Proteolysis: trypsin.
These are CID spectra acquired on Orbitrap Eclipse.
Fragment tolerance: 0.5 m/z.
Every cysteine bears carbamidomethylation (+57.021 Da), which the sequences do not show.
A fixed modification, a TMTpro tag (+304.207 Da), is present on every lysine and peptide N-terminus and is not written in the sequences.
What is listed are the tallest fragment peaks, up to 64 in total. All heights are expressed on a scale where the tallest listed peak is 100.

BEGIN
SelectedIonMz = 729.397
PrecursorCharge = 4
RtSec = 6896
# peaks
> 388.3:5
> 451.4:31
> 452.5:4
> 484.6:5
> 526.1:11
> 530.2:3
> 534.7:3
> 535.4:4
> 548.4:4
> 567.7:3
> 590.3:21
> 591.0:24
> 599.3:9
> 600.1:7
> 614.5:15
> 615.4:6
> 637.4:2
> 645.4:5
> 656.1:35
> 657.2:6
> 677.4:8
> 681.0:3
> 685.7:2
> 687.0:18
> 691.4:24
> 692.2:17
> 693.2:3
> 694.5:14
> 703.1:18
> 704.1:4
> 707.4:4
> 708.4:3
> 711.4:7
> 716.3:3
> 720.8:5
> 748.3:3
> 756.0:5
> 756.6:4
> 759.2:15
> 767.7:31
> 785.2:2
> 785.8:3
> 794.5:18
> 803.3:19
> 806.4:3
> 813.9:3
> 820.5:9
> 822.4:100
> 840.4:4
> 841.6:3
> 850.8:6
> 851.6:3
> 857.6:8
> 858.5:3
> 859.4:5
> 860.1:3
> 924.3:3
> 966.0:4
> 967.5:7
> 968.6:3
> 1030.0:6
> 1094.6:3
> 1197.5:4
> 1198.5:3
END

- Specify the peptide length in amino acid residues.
  16 amino acid residues.

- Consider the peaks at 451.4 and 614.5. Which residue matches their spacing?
  The step is 163.1; tyrosine (Y) has residue mass 163.1 and matches it.

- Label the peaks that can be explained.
  451.4: y1, 614.5: y2, 857.6: y4, 703.1: y6 2+, 767.7: y7 2+, 803.3: y8 2+, 707.4: b3, 820.5: b4, 967.5: b5, 656.1: b8 2+, 691.4: b9 2+, 756.0: b10 2+, 452.5: y1 isotope, 615.4: y2 isotope, 858.5: y4 isotope, 968.6: b5 isotope

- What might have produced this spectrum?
  CLELFTELAEDKENYK (0.99)

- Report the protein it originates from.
  Heat shock protein HSP 90-alpha (Hsp90aa1, P07901), residues 421 to 436.

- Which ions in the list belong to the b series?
  b3, b4, b5, b8, b9 and b10.